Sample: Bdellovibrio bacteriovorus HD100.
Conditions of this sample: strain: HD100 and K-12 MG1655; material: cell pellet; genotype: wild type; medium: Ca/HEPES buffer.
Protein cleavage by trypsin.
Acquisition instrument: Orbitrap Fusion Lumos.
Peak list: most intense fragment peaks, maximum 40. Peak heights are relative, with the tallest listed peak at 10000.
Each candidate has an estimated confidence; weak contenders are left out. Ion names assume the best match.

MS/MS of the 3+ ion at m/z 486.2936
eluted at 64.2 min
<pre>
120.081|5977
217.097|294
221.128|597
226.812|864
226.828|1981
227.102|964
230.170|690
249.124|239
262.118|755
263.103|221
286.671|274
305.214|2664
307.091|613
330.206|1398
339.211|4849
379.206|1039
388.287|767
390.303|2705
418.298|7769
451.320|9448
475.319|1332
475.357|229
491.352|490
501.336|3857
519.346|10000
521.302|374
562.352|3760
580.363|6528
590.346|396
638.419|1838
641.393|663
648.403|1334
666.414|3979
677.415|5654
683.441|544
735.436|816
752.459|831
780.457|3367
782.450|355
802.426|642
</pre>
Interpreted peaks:
451.32 y1 +K[TMTpro]
580.36 y2 +E
677.42 y3 +P
339.21 y3(2+)
418.30 b1 +[TMTpro]-I
519.35 b2 +T
666.41 b3 +F
780.46 b4 +N
562.35 y2-H2O
330.21 y3-H2O(2+)
501.34 b2-H2O
648.40 b3-H2O
390.30 a1
491.35 a2
638.42 a3
752.46 a4
221.13 int TF-CO
227.10 int PE
249.12 int TF
262.12 int FN
120.08 imm(F)
305.21 whole tag
Best hit: [TMTpro]-ITFNPEK[TMTpro] [0.98]
PTMs: a TMTpro tag on the N-terminus and a TMTpro tag on K7; Explained intensity: 87%; Observed mass: 1455.859 Da